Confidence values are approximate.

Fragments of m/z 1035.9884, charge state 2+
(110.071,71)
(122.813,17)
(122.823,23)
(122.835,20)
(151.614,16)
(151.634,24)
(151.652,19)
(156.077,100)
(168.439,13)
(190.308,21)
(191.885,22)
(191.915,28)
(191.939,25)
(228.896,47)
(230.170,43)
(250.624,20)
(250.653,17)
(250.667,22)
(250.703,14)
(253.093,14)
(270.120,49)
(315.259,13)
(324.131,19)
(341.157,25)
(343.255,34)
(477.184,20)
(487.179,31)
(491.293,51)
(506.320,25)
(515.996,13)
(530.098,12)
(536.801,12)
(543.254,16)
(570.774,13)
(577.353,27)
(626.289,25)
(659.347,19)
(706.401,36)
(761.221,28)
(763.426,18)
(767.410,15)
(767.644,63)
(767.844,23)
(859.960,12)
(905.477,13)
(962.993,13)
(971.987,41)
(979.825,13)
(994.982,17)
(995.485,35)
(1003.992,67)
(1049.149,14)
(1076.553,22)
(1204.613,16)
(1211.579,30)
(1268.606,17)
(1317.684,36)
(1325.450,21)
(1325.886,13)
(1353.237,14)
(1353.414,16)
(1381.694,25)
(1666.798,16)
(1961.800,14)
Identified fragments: y1 = 156.077, immonium H = 110.071, prec-CH4SO²⁺ = 1003.992, y2 = 270.120, tag ion = 230.170, b11-CH4SO = 1317.684, b4 = 706.401, b1 = 343.255, b9 = 1211.579, b3 = 577.353, y3 = 341.157, b11 = 1381.694, b2 = 506.320, y6-CH4SO = 626.289, b8-CH4SO = 1076.553, y3-NH3 = 324.131, b5 = 763.426, b10 = 1268.606, y5 = 543.254, b10-CH4SO = 1204.613, y2-NH3 = 253.093, a1 = 315.259
Hits:
1. [TMT6plex]-LYAEGM[Oxidation]TEAGIM[Oxidation]TTANH (prob. 99%)
Calculated mass: 2069.9601 Da; Explained intensity: 45%; Cleavages seen: 12 of 16; Organism: Lacticaseibacillus rhamnosus; Residues whose order the peaks leave open: M6-A9

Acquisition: The sample analysed here came from Lacticaseibacillus rhamnosus. Recorded for this sample: strain: BS-Pro-8 (KCTC 15876BP); material: bacterial vesicles (extracellular vesicles and cell-derived vesicles, pooled); method: TMT 6-plex, nano-LC C18, Orbitrap Exploris 480; tmt channels: extracellular vesicles and cell-derived vesicles. Peptides were generated by digestion with trypsin. MS2 fragmentation method: HCD.